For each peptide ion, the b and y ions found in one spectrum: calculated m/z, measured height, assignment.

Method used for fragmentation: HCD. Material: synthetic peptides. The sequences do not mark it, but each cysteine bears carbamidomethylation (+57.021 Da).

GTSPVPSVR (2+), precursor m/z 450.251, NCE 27
159.076 : 45 b2; 175.119 : 23 y1; 229.640 : 67 y4²⁺; 246.108 : 4 b3; 274.187 : 3 y2; 279.174 : 37 y5²⁺
327.700 : 301 y6²⁺; 343.161 : 10 b4; 361.219 : 17 y3; 371.216 : 232 y7²⁺; 442.230 : 19 b5; 458.272 : 999 y4
557.341 : 119 y5; 654.393 : 537 y6; 741.425 : 165 y7

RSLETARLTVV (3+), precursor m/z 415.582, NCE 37
118.086 : 999 y1; 217.155 : 50 y2; 244.140 : 91 b2; 357.224 : 220 b3; 407.730 : 946 b7²⁺; 464.272 : 152 b8²⁺
486.267 : 248 b4; 501.303 : 642 y9²⁺; 514.796 : 645 b9²⁺; 564.330 : 51 b10²⁺; 587.315 : 112 b5; 658.352 : 124 b6
759.472 : 41 y7; 1028.585 : 48 b9

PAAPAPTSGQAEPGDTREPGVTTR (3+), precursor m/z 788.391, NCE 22
169.097 : 310 b2; 175.119 : 70 y1; 240.134 : 698 b3; 337.187 : 53 b4; 408.224 : 261 b5; 508.778 : 242 y9²⁺
630.357 : 25 y6; 643.328 : 175 y12²⁺; 835.908 : 68 y16²⁺; 879.424 : 75 y17²⁺; 929.948 : 33 y18²⁺; 978.474 : 538 y19²⁺
1013.993 : 88 y20²⁺; 1062.519 : 999 y21²⁺; 1078.516 : 40 b12; 1098.038 : 150 y22²⁺; 1133.557 : 42 y23²⁺; 1347.618 : 37 b15

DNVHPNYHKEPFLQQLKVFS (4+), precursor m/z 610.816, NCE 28
106.050 : 949 y1; 230.077 : 523 b2; 253.118 : 483 y2; 329.146 : 143 b3; 361.216 : 82 y6²⁺; 425.245 : 153 y7²⁺
466.204 : 670 b4; 480.282 : 565 y4; 481.787 : 49 y8²⁺; 489.215 : 76 b8²⁺; 493.565 : 201 b12³⁺; 531.260 : 621 b13³⁺
553.262 : 198 b9²⁺; 573.946 : 590 b14³⁺; 593.366 : 807 y5; 616.632 : 327 b15³⁺; 617.784 : 353 b10²⁺; 654.327 : 165 b16³⁺
659.019 : 85 y16³⁺; 666.310 : 106 b11²⁺; 677.300 : 53 b6; 697.025 : 190 b17³⁺; 704.706 : 154 y17³⁺; 721.424 : 910 y6
730.048 : 835 b18³⁺; 737.729 : 69 y18³⁺; 739.844 : 979 b12²⁺; 779.071 : 402 b19³⁺; 796.386 : 999 b13²⁺; 840.363 : 93 b7
849.483 : 312 y7; 860.416 : 313 b14²⁺; 924.445 : 234 b15²⁺; 977.422 : 80 b8; 980.987 : 264 b16²⁺; 1045.034 : 55 b17²⁺

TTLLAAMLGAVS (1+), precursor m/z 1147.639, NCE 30
316.187 : 291 b3; 500.308 : 601 b5; 571.345 : 999 b6; 702.385 : 703 b7

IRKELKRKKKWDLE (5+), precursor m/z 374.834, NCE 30
148.060 : 387 y1; 264.169 : 92 b4²⁺; 270.192 : 101 b2; 436.970 : 133 b10³⁺; 498.996 : 204 b11³⁺; 527.330 : 267 b4
537.339 : 999 b12³⁺; 590.904 : 113 b9²⁺; 654.951 : 106 b10²⁺

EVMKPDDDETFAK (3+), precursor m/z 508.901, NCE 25
147.113 : 215 y1; 183.113 : 570 y3²⁺; 218.150 : 124 y2; 229.118 : 113 b2; 365.218 : 162 y3; 466.266 : 500 y4
519.225 : 872 y9²⁺; 583.272 : 999 y10²⁺; 595.309 : 293 y5; 648.792 : 595 y11²⁺; 698.327 : 42 y12²⁺; 710.336 : 182 y6
825.362 : 113 y7; 940.389 : 43 y8; 1037.442 : 428 y9

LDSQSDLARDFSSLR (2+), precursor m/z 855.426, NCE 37
175.119 : 503 y1; 229.118 : 212 b2; 288.203 : 57 y2; 316.150 : 79 b3; 375.235 : 46 y3; 440.735 : 18 y7²⁺
444.209 : 28 b4; 462.267 : 74 y4; 476.254 : 36 y8²⁺; 531.241 : 25 b5; 532.796 : 737 y9²⁺; 590.309 : 47 y10²⁺
609.336 : 507 y5; 624.796 : 7 b11²⁺; 633.826 : 26 y11²⁺; 646.268 : 38 b6; 697.855 : 24 y12²⁺; 724.362 : 200 y6
741.371 : 999 y13²⁺; 759.352 : 28 b7; 798.884 : 31 y14²⁺; 951.501 : 6 y8; 986.490 : 29 b9; 1064.585 : 18 y9
1101.517 : 156 b10; 1335.618 : 18 b12; 1422.650 : 28 b13; 1535.734 : 9 b14